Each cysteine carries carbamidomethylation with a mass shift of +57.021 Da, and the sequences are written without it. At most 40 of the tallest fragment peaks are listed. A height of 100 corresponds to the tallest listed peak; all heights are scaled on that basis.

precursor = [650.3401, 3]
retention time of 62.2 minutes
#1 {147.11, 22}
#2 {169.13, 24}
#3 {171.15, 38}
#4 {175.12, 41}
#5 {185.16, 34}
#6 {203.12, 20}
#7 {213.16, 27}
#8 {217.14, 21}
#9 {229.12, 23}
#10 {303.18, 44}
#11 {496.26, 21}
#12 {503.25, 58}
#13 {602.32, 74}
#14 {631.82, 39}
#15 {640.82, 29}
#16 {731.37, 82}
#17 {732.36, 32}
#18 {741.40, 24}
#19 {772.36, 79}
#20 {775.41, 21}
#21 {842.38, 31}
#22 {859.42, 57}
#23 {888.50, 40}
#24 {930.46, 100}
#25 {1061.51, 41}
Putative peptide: KKNSSMVLMAQEVAEQR, probable
Chemical formula: C80H141N25O27S2
Theoretical neutral mass: 1947.9870 Da
Matched intensity: 63%
Cleavages seen: 9 of 16
Protein match: Phosphate acyltransferase (plsX, A0ABM5LW59)
Position in protein: 75-91
Precursor neutral mass: 1947.998 Da
Labelled peaks:
| m/z | ion |
|---|---|
| 175.12 | y_1 |
| 185.16 | internal-VL-CO |
| 213.16 | internal-VL |
| 229.12 | internal-EV |
| 303.18 | y_2 |
| 503.25 | y_4 |
| 602.32 | y_5 |
| 731.37 | y_6 |
| 775.41 | b_7 |
| 859.42 | y_7 |
| 888.50 | b_8 |
| 930.46 | y_8 |
| 1061.51 | y_9 |

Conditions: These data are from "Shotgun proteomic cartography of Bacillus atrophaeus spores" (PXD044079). Species: Bacillus atrophaeus ATCC 9372. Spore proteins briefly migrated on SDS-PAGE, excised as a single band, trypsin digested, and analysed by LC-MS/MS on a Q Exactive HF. Digestion of the proteins employed trypsin. Which instrument? Q Exactive HF.